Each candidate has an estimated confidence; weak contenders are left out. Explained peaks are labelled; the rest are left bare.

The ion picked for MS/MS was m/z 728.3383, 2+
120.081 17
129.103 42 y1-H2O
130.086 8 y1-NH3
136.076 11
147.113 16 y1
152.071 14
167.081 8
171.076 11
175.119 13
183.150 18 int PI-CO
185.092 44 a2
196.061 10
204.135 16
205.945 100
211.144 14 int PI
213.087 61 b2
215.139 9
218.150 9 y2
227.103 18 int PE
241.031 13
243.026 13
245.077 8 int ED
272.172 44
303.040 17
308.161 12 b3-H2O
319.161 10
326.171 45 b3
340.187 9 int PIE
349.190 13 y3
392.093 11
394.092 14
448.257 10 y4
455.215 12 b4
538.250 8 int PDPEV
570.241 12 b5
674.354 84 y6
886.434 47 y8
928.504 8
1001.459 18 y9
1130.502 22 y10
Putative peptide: DPIEDPDPEVMAK - secure, 99%
Modifications: none | Theoretical neutral mass: 1454.6599 Da | Error: +1.5 ppm | Intensity explained: 61% | Bonds covered: 9 of 12 | Protein match: Heterogeneous nuclear ribonucleoprotein Q (SYNCRIP, O60506) | Residues: 324-336 | Taxon: Homo sapiens | Measured neutral mass: 1454.662 Da | Termini: one end was not made by the enzyme

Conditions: Organism: Homo sapiens. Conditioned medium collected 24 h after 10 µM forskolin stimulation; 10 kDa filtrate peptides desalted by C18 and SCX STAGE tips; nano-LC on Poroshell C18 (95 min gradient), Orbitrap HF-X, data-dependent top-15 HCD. Conditions of this sample: material: organoid conditioned medium; treatment: forskolin; dose: 10 µM; time: 24 h secretion after 5 days differentiation; extract: 10 kDa filtrate, endogenous peptides. The digesting enzyme was trypsin. The data were collected using HCD fragmentation.